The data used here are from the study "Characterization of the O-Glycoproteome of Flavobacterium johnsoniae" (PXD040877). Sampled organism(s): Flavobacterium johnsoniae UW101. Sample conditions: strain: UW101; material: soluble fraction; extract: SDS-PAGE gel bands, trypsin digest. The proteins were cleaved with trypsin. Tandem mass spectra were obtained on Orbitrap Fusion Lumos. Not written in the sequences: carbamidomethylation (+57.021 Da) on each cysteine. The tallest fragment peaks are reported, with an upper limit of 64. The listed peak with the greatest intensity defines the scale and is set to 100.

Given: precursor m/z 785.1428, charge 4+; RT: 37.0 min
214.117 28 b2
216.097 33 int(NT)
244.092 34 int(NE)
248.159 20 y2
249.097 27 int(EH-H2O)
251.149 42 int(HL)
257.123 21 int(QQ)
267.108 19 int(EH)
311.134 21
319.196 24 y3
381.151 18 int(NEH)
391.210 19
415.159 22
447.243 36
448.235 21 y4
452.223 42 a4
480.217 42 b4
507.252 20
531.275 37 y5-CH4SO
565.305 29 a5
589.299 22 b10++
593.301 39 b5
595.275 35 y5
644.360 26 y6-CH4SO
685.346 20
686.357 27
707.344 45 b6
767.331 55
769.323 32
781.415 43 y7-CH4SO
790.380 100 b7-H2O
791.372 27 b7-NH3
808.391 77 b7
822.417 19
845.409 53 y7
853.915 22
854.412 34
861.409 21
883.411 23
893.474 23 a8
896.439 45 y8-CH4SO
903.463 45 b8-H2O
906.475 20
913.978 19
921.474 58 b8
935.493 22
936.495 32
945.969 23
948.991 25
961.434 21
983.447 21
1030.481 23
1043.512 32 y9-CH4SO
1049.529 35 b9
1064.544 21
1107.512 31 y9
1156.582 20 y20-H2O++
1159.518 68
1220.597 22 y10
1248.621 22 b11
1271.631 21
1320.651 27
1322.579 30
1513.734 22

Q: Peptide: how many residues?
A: Length: 27 residues.

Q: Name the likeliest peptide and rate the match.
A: VNEHLNTLQQAAIKNENLFDHLM[+15.9949]EATK (confidence 99%)

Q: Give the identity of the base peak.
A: Ion b7-H2O is the peak at m/z 790.380: the first 7 residues (VNEHLNT), charge 1+ after loss of water.

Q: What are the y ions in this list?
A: y2, y3, y4, y5, y7, y9 and y10.

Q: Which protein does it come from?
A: Fused isobutyryl-CoA mutase (icmF, A5FHG1), residues 1098 to 1124.

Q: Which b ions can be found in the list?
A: b2, b4, b5, b6, b7, b8, b9, b10 and b11.